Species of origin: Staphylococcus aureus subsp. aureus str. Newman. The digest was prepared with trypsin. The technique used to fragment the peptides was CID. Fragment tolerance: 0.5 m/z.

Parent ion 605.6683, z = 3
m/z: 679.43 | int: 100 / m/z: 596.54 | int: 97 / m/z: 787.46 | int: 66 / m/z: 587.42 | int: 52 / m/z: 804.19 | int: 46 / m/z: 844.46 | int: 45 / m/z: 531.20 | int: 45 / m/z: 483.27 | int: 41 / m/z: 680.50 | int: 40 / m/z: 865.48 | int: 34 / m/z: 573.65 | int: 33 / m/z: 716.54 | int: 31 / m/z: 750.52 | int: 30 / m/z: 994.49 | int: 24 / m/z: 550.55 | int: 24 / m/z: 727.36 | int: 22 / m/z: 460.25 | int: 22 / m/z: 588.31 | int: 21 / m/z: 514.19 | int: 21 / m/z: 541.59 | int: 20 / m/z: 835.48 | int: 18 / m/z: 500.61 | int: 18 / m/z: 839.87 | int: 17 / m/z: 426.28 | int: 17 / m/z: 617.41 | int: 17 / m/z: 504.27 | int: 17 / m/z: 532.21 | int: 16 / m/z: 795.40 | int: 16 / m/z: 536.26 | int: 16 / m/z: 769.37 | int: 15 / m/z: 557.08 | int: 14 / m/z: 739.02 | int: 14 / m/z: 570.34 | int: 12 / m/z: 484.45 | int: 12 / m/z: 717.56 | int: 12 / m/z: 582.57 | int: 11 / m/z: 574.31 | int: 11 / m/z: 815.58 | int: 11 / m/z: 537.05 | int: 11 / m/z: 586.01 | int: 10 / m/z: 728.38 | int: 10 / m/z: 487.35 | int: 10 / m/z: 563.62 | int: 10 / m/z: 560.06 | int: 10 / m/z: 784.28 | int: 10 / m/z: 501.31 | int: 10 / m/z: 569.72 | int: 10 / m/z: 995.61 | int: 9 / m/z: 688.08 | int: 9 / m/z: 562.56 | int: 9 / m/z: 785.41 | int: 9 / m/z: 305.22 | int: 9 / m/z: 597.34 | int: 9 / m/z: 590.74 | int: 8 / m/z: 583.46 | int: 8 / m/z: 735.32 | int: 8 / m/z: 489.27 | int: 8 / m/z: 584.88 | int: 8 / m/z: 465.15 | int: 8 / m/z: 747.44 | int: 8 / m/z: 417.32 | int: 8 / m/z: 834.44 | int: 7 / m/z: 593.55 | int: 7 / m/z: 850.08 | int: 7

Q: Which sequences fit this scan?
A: {"HANSGKYEIVVLSNRK": 0.99}

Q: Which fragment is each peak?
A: 305.22: b3-H2O, 417.32: y3, 465.15: y8++, 504.27: y4, 550.55: b10++, 617.41: y5, 716.54: y6, 717.56: y6 13C, 804.19: y14++, 815.58: y7

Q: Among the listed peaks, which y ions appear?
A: y3, y4, y5, y6, y7, y8 and y14.

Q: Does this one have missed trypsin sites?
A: Count: 2. Location: after K6 and R15.

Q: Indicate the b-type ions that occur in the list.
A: b10.

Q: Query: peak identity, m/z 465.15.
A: m/z: 465.15 | Ion: y8++ | Description: the last 8 residues (IVVLSNRK), charge 2+